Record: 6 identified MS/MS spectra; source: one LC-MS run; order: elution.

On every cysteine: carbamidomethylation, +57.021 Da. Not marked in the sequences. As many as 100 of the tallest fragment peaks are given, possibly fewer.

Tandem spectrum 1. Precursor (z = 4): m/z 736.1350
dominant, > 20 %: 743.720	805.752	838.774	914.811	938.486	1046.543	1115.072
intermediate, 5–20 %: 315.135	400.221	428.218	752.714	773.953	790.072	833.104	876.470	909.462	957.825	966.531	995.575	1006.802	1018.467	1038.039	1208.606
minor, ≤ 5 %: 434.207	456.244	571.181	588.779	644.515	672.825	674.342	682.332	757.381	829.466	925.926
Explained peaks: y21³⁺ 838.774 | y20³⁺ 805.752 | y17²⁺ 1046.543 | y18²⁺ 1115.072 | y18³⁺ 743.720 | y23³⁺ 914.811 | y24³⁺ 938.486 | y22³⁺ 876.470 | b4 315.135 | y13²⁺ 773.953 | y17-NH3²⁺ 1038.039 | y16²⁺ 966.531 | y8 995.575 | a5 400.221 | b5 428.218 | y14-NH3²⁺ 829.466
Peptide matches: {"AGADIVSVHCEQQSTIHLHRTVNQIK": "probable"}
Modified residues: only the fixed ones; Matched intensity: 79%; Residues whose order the peaks leave open: A1-G2, S7-V8, E11-Q13, S14-L18, H19-K26

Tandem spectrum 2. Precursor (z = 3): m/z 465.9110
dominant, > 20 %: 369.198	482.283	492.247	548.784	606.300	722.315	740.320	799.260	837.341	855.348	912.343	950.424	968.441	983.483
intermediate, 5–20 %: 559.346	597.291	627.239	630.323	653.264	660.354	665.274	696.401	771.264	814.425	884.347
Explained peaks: y9 983.483 | y9²⁺ 492.247 | y11²⁺ 606.300 | y10²⁺ 548.784 | y6 696.401 | y11-H2O²⁺ 597.291 | y5 559.346
Peptide matches: {"ALDIGDDHTTLPK": "probable"}
Modified residues: none; Matched intensity: 36%; Residues whose order the peaks leave open: A1-L2, G5-D7, T9-K13

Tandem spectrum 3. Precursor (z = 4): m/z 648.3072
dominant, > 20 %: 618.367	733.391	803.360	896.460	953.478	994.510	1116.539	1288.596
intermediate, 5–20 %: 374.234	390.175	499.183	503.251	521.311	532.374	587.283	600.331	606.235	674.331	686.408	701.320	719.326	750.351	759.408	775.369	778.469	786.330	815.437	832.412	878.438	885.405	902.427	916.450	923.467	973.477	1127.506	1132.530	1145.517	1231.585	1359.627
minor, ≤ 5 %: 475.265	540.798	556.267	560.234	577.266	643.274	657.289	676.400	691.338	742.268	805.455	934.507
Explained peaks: y6 618.367 | y9 953.478 | y7 733.391 | y8 896.460 | y10 1116.539 | y12 1288.596 | y4 374.234 | b6 719.326 | b13 1359.627 | y5 521.311 | y8-H2O 878.438 | internal IPEY 503.251 | b11 1231.585 | b10 1132.530 | b6-H2O 701.320 | internal DYGY 499.183 | b7 832.412 | a6 691.338 | b5 556.267
Peptide matches: {"SEIPEYLNGEVAGDYGYDPFGLGK": "confident"}
Modified residues: none; Matched intensity: 59%; Residues whose order the peaks leave open: S1-E5, N8-E10, G21-K24

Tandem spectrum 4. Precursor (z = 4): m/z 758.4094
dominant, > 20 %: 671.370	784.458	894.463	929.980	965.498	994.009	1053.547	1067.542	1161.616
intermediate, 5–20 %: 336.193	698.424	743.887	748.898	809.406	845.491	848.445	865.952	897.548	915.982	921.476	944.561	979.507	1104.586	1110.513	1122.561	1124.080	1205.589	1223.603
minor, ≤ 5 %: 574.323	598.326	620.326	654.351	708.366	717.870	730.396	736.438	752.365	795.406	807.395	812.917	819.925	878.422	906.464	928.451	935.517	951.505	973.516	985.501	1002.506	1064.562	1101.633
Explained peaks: b18²⁺ 994.009 | y6 671.370 | b19²⁺ 1067.542 | b16²⁺ 929.980 | b15²⁺ 894.463 | y7 784.458 | b17²⁺ 965.498 | b13²⁺ 809.406 | b14²⁺ 865.952 | b20²⁺ 1124.080 | y6²⁺ 336.193 | b12²⁺ 743.887 | y8 897.548 | b16-NH3²⁺ 921.476 | b8 1002.506 | b16³⁺ 620.326 | y6-NH3 654.351 | b6 752.365 | y10 1101.633 | b11²⁺ 708.366 | b18-NH3²⁺ 985.501 | y5 574.323
Peptide matches: {"YQAFELIHARWAMLGAAGFIIPEALNK": "confident"}
Modified residues: none; Matched intensity: 69%; Residues whose order the peaks leave open: Y1-L6, I7-H8, A9-W11, E23-K27

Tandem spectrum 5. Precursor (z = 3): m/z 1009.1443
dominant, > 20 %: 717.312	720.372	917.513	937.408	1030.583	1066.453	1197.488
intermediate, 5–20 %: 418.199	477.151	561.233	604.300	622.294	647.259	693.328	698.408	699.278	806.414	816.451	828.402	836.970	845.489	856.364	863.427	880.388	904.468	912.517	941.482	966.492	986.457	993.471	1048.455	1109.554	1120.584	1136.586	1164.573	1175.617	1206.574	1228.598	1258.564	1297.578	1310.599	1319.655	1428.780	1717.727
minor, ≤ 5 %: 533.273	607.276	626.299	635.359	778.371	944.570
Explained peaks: y6 717.312 | y10 1197.488 | y8 937.408 | y9 1066.453 | b6 693.328 | b7 806.414 | y11 1310.599 | y7 880.388 | b10 1109.554 | y3 418.199 | y9-H2O 1048.455 | b8 863.427 | b5 622.294
Peptide matches: {"YDPVFALGFVTVYDQLMEGYPSDQDR": "probable"}
Modified residues: none; Matched intensity: 52%; Residues whose order the peaks leave open: Y1-F5, F9-V10, T11-Q15, P21-D23, Q24-R26

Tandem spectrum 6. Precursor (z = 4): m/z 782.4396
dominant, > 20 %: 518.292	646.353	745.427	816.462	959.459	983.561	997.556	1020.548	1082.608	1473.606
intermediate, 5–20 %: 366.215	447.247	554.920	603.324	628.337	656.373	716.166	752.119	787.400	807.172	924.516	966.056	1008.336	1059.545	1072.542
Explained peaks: b20²⁺ 1082.608 | b18²⁺ 997.556 | y9 816.462 | y7 646.353 | y8 745.427 | y11 1020.548 | y6 518.292 | y7-H2O 628.337
Peptide matches: {"AQLQLAEIKHARLAM[+15.9949]VGFLGFAVQAAATGK": "probable"}
Modified residues: oxidation on M15; Matched intensity: 60%; Residues whose order the peaks leave open: A1-F18, A25-K30

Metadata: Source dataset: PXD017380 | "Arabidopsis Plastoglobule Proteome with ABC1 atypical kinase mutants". Species sampled: Arabidopsis thaliana. Recorded for this sample: strain: Col-0; time: 2.5 weeks growth; medium: soil, 16 hour photoperiod. Digestion: trypsin. The peptides were measured on Q Exactive.